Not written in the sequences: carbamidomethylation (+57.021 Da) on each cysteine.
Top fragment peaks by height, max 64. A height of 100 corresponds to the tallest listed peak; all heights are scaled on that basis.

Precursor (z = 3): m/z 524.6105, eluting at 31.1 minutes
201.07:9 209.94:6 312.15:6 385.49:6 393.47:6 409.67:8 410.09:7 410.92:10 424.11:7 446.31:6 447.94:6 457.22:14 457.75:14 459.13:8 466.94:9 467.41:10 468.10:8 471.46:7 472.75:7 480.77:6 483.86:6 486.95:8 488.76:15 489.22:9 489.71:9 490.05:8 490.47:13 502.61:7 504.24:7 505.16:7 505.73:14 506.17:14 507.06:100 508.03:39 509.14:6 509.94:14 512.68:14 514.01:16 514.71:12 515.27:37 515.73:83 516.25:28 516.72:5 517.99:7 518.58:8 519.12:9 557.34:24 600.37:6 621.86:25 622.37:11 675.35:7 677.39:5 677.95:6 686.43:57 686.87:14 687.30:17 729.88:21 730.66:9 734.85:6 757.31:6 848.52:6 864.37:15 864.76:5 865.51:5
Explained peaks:
757.31  y7
457.75  y8++
514.01  y9++
557.34  y10++
621.86  y11++
686.43  y12++
729.88  y13++
201.07  b2
459.13  b4
506.17  b9++
312.15  b3-H2O
Suggested sequence: LSEESIRPVNSNAR
Assignment confidence: confident, 99%
Modifications: none
Chemical formula: C64H110N22O24
Monoisotopic mass: 1570.8063 Da
Mass error: +2.1 ppm
Intensity explained: 22%
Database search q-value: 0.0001
Observed mass: 1570.810 Da
Stretches of unproven order: P8-V9, N10-R14

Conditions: The origin of the sample is Arabidopsis thaliana. Sample conditions: strain: Col-0; material: seedlings; time: 12 days growth; extract: Strep-Tactin affinity purification of TST-AGO1 complexes. Protease used: trypsin. For these measurements the instrument was Orbitrap Fusion and fragmentation was done by CID. Fragment m/z values are accurate only to about 0.5.